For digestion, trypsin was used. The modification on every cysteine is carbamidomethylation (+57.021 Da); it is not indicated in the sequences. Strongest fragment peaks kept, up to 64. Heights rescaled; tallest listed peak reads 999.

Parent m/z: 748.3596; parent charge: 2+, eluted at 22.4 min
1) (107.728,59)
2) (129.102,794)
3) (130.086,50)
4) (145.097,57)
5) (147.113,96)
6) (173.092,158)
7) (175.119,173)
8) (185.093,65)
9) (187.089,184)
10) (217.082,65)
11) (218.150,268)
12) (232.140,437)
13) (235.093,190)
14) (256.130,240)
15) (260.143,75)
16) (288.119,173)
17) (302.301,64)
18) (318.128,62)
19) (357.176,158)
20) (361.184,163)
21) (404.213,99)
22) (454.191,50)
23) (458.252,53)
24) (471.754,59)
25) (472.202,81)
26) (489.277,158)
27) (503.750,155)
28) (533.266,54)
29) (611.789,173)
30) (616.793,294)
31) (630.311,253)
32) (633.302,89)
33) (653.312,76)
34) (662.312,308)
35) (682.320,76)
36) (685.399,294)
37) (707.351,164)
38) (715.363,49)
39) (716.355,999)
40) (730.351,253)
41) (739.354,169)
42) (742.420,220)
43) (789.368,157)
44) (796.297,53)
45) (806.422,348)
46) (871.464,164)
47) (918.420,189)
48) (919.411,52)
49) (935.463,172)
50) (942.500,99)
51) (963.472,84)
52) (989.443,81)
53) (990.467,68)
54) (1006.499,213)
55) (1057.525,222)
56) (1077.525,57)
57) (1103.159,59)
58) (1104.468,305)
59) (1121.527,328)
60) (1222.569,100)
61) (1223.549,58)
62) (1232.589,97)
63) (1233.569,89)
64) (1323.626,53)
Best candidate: ATTTDAEGM(ox)IKEGR (99%)
Calculated monoisotopic mass: 1494.6984 Da
Precursor mass error: +4.2 ppm
Precursor neutral mass: 1494.705 Da
Residues whose order the peaks leave open: A1-T2, G8-I10
Peak assignments:
ion	m/z
y1	175.119
y2	232.140
y3	361.184
y4	489.277
y7	806.422
y8	935.463
y9	1006.499
y9 2+	503.750
y10	1121.527
y11	1222.569
y11 2+	611.789
y12	1323.626
y12 2+	662.312
b2	173.092
y6-CH4SO	685.399
y7-CH4SO	742.420
y8-CH4SO	871.464
y9-CH4SO	942.500
y9-CH4SO 2+	471.754
y10-CH4SO	1057.525
y12-CH4SO 2+	630.311
y12-H2O 2+	653.312
b3-H2O	256.130
b4-H2O	357.176
b5-H2O	472.202
a2	145.097
precursor-CH4SO 2+	716.355
precursor-H2O 2+	739.354
internal TDA	288.119
internal TTD	318.128